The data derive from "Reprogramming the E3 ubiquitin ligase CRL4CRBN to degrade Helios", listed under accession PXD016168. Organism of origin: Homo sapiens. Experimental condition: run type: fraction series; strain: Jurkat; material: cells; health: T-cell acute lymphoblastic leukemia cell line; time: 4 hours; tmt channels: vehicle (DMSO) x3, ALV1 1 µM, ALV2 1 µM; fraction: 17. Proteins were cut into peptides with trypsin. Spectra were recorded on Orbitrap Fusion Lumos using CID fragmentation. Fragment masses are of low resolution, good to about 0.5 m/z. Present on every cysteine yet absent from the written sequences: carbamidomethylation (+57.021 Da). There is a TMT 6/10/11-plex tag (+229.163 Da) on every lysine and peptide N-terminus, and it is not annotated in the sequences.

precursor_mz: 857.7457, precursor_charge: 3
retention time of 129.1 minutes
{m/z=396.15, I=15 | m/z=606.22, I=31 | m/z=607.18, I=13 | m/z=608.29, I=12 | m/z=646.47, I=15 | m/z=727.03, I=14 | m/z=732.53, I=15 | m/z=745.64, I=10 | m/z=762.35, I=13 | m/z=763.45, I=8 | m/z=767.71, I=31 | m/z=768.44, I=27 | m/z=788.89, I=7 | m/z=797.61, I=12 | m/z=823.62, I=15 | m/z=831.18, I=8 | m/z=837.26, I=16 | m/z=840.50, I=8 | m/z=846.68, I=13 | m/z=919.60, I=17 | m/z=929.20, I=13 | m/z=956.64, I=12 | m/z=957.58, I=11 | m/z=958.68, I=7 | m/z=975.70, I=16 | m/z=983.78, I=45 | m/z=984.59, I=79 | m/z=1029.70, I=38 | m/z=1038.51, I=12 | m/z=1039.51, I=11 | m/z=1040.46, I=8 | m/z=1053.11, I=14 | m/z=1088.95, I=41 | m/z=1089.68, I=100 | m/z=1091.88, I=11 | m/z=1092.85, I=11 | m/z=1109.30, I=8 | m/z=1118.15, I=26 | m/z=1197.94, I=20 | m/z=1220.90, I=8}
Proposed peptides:
1. IADISQVYTQNAEM[Oxidation]RPLGCC 0.75
Precursor neutral mass: 2570.215 Da
Interpreted peaks: y3 396.15 | y5 606.22 | y6 762.35 | y8 1038.51 | y9 1109.30 | y12(2+) 727.03 | b7 956.64 | b9 1220.90 | b12(2+) 767.71 | b15(2+) 983.78 | b17(2+) 1088.95 | b6-NH3 840.50 | y5 iso1 607.18 | y6 iso1 763.45